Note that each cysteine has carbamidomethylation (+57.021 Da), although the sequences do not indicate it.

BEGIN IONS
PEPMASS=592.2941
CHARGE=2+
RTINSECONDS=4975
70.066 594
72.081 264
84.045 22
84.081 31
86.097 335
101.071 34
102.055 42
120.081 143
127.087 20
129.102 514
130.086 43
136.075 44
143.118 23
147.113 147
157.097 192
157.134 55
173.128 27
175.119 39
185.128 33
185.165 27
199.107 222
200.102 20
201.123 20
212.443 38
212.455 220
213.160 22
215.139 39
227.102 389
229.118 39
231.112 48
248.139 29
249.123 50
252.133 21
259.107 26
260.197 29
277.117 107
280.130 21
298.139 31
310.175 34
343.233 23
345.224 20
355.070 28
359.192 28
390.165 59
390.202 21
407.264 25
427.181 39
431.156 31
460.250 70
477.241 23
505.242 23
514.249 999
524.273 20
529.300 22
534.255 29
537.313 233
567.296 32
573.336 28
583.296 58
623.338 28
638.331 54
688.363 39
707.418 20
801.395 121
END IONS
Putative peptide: GVPEYACFLK
Match probability: 0.99
Also possible: -
Modified residues: only the fixed ones; Chemical formula: C55H82N12O15S; Monoisotopic mass: 1182.5743 Da; Precursor error: -0.6 ppm; Explained intensity: 71%; Backbone bonds with an ion: 7 of 9; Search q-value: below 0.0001
Interpreted peaks:
  70.066 Imm-P
  72.081 Imm-V
  84.045 Imm-E-H2O
  84.081 Imm-K-NH3
  86.097 Imm-L/I
  102.055 Imm-E
  120.081 Imm-F
  129.102 a2
  130.086 y1-NH3
  136.075 Imm-Y
  147.113 y1
  157.097 b2
  199.107 internal-PE-CO
  227.102 internal-PE
  260.197 y2
  390.165 internal-PEY
  407.264 y3
  505.242 y8-H2O^2+
  514.249 y8^2+
  567.296 y4
  638.331 y5
  801.395 y6

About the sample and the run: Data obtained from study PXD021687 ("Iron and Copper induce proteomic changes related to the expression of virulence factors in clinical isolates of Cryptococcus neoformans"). Derived from Cryptococcus neoformans VNI. Recorded for this sample: strain: clinical isolate 2807 (VNI); material: cytoplasmic protein extract of yeast cells; medium: minimal medium. Peptides were generated by digestion with trypsin. Spectra from Q Exactive HF.